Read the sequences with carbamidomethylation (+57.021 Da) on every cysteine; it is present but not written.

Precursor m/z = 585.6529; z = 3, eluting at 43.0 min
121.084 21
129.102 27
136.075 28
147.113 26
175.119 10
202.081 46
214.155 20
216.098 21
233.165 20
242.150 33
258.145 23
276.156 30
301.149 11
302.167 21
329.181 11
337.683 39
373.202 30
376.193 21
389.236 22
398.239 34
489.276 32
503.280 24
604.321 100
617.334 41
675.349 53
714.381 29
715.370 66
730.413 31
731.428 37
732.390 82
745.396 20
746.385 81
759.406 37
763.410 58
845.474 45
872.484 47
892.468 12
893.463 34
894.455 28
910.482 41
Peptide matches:
1. QILHEAAFLQTNLEK | 99%
PTMs: none; Calculated mass: 1753.9363 Da; Mass error: +0.3 ppm; Species: Amycolatopsis mediterranei; Observed mass: 1753.937 Da; Order taken from the database: Q1-I2, L3-A7, Q10-T11
Fragment ions: 129.10 [y1-H2O] | 147.11 [y1] | 214.16 [a2] | 216.10 [internal TN] | 242.15 [b2] | 258.15 [y2-H2O] | 276.16 [y2] | 302.17 [b5-H2O++] | 329.18 [internal TNL] | 337.68 [b6-H2O++] | 373.20 [b7-H2O++] | 389.24 [y3] | 503.28 [y4] | 675.35 [b6-NH3] | 714.38 [y6-H2O] | 715.37 [y6-NH3] | 732.39 [y6] | 745.40 [b7-H2O] | 746.39 [b7-NH3] | 763.41 [b7] | 845.47 [y7] | 892.47 [b8-H2O] | 893.46 [b8-NH3] | 910.48 [b8]

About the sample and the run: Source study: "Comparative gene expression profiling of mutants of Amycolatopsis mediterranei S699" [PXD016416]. Sampled organism(s): Amycolatopsis mediterranei S699. The sample: material: cells. The proteins underwent trypsin digestion. Instrument used: Q Exactive.